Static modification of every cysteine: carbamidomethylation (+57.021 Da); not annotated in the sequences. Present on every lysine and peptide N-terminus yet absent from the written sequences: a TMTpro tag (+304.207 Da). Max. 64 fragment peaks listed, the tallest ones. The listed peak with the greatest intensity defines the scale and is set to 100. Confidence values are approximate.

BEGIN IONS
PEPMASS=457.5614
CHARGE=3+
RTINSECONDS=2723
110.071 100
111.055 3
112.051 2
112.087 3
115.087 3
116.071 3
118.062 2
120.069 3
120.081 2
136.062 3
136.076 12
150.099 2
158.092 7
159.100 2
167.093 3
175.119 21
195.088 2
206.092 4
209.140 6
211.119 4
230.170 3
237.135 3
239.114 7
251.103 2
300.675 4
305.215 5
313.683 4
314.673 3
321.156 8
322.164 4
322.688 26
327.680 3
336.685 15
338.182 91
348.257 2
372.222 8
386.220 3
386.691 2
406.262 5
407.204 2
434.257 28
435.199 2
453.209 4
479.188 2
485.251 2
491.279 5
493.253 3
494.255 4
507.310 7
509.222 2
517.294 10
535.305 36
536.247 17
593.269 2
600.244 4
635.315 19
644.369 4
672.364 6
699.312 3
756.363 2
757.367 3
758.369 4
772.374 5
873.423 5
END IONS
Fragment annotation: immonium H at 110.071; immonium R-NH3 at 112.087; immonium Y at 136.076; y1-NH3 at 158.092; y1 at 175.119; internal HV-CO at 209.140; internal TH-CO at 211.119; internal HV at 237.135; internal TH at 239.114; tag ion at 305.215; y2-NH3 at 321.156; b3-H2O++ at 327.680; b3++ at 336.685; y2 at 338.182; b4++ at 386.220; a1 at 406.262; b1 at 434.257; y3-H2O at 435.199; y3 at 453.209; a2 at 507.310; b2-H2O at 517.294; b2 at 535.305; y4-CH4SO at 536.247; y4 at 600.244; y5-CH4SO at 635.315; a3 at 644.369; b3 at 672.364; y5 at 699.312; y6-CH4SO at 772.374; y7-CH4SO at 873.423
Leading candidate: ETHVM[Oxidation]DYR, probability 99%
Mods: oxidation on M5
Molecular formula: C52[13C]7H92N14[15N]2O19S
Theoretical neutral mass: 1369.6621 Da
Mass error: +0.2 ppm
Share of listed intensity explained: 78%
Backbone bonds with an ion: 7 of 7
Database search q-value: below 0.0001
Protein: Proteasome activator complex subunit 2 (PSME2, Q9UL46)
Position in protein: 181-188
Protein's organism: Homo sapiens
Measured neutral mass: 1369.662 Da

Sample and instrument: Sample organism: Homo sapiens. Digestion protease: trypsin. Mass spectrometer: Orbitrap Exploris 480. Fragmentation method: HCD.